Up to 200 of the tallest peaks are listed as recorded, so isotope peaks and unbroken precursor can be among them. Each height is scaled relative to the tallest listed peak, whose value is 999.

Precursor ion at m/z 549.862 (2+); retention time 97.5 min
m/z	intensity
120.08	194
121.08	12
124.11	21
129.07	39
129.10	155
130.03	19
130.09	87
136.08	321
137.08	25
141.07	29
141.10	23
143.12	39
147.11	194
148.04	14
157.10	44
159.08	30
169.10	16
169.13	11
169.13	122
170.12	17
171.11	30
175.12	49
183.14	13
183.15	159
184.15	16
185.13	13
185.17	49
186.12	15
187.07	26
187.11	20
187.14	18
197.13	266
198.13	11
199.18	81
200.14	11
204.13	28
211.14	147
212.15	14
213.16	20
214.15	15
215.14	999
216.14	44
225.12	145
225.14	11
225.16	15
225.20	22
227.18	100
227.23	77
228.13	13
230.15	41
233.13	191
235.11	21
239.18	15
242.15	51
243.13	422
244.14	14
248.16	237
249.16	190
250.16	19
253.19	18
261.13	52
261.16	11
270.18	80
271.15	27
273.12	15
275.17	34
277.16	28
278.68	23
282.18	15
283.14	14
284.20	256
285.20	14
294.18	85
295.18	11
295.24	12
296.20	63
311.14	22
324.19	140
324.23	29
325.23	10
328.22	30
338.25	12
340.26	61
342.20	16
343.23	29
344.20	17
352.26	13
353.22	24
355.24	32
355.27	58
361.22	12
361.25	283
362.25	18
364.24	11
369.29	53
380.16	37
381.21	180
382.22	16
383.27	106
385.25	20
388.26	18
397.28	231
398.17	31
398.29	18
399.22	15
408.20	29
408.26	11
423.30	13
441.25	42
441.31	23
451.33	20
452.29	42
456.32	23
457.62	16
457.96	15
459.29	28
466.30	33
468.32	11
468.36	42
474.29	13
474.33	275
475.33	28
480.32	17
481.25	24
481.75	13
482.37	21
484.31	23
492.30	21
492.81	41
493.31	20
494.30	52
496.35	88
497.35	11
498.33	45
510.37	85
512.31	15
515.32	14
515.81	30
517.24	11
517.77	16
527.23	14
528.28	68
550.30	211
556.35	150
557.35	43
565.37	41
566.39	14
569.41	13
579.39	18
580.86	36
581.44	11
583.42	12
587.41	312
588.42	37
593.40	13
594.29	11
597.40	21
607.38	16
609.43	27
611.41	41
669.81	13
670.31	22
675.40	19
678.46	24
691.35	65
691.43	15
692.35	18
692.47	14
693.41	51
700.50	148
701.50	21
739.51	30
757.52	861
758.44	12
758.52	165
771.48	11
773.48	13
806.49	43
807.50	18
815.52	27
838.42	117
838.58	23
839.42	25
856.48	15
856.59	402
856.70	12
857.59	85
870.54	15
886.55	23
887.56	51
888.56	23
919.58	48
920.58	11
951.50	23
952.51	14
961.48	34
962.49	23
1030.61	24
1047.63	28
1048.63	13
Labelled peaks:
  147.11 y1
  248.16 y2
  361.25 y3
  474.33 y4
  587.41 y5
  700.50 y6
  757.52 y7
  856.59 y8
  243.13 b2
  342.20 b3
  399.22 b4
  512.31 b5
  129.10 y1-18
  130.09 y1-17
  230.15 y2-18
  343.23 y3-18
  456.32 y4-18
  569.41 y5-18
  739.51 y7-18
  838.58 y8-18
  225.12 b2-18
  324.19 b3-18
  381.21 b4-18
  494.30 b5-18
  607.38 b6-18
  215.14 a2
  484.31 a5
  143.12 GL-28 internal
  157.10 VG internal
  171.11 GL internal
  185.17 LV-28 internal
  199.18 LI-28 internal
  213.16 LV internal
  227.18 LI internal
  270.18 LVG internal
  284.20 GLI internal
  328.22 ILT internal
  340.26 LII internal
  383.27 LVGL internal
  397.28 GLII internal
  441.31 IILT internal
  216.14 a2 isotope
  244.14 b2 isotope
  285.20 GLI internal isotope
  362.25 y3 isotope
  382.22 b4-18 isotope
  398.29 GLII internal isotope
  475.33 y4 isotope
  588.42 y5 isotope
  701.50 y6 isotope
  758.52 y7 isotope
  857.59 y8 isotope
Interpretation: ELVGLIILTK (confidence 0.99)
Modified residues: none
Chemical formula: C52H95N11O14
Monoisotopic mass: 1097.7060 Da
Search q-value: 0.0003
Residues whose order the peaks leave open: E1-L2
Apparently also in the isolation window: LYPLIQILHPALAGK, charge 3, m/z 549.67; its peaks: y2 204.13, y3 275.17, b2 277.16, y4 388.26, y5 459.29, y6 556.35, y7 693.41, y8 806.49, y9 919.58, y10 1047.63

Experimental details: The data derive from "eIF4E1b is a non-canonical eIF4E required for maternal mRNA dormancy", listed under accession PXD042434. Sample source (organism): Danio rerio. Digestion was done with trypsin. Fragmented using HCD.